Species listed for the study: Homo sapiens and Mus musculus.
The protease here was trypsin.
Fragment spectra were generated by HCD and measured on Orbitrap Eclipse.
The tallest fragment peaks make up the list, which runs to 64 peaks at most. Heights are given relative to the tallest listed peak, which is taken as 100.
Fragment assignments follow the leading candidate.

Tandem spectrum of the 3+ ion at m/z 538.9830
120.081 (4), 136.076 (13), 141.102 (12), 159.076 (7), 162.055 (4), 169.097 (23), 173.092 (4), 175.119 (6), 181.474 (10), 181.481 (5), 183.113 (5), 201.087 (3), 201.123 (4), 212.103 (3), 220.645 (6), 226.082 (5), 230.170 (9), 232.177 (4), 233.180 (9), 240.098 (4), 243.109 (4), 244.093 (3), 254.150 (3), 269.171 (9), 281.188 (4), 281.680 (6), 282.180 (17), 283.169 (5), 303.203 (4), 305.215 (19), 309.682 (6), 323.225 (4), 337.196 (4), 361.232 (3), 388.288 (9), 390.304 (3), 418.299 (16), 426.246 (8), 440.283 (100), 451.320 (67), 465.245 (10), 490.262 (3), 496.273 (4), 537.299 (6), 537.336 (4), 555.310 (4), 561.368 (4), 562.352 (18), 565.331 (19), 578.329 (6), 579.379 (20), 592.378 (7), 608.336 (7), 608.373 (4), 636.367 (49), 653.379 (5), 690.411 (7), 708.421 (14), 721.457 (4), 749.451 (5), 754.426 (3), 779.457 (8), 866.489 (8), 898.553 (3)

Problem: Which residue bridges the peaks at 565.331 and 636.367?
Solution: The residue matching the gap of 71.036 is alanine (A), residue mass 71.037.

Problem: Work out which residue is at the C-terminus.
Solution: Lysine (K)

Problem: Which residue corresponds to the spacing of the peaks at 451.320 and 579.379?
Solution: The gap amounts to 128.059; the matching residue is glutamine (Q) at residue mass 128.059.

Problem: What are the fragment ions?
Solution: 451.320 y1+ +K(tmtpro) | 579.379 y2+ +Q | 708.421 y3+ +E | 779.457 y4+ +A | 866.489 y5+ +S | 565.331 b2+ +(tmtpro)-YP | 636.367 b3+ +A | 749.451 b4+ +L | 561.368 y2-H2O+ | 562.352 y2-NH3+ | 281.680 y2-NH3++ | 690.411 y3-H2O+ | 440.283 a1+ | 537.336 a2+ | 608.373 a3+ | 721.457 a4+ | 141.102 internal-PA-CO | 159.076 internal-SA | 169.097 internal-PA | 173.092 internal-AE-CO | 183.113 internal-LS-H2O | 201.087 internal-AE | 201.123 internal-LS | 282.180 internal-PAL | 136.076 immonium Y | 305.215 tag ion

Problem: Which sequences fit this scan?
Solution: (tmtpro)-YPALSAEQK(tmtpro)
Reliability: confident

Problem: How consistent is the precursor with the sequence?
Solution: The calculated value is m/z 538.9831, and the resulting error is -0.1 ppm.

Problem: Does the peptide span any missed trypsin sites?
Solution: None present.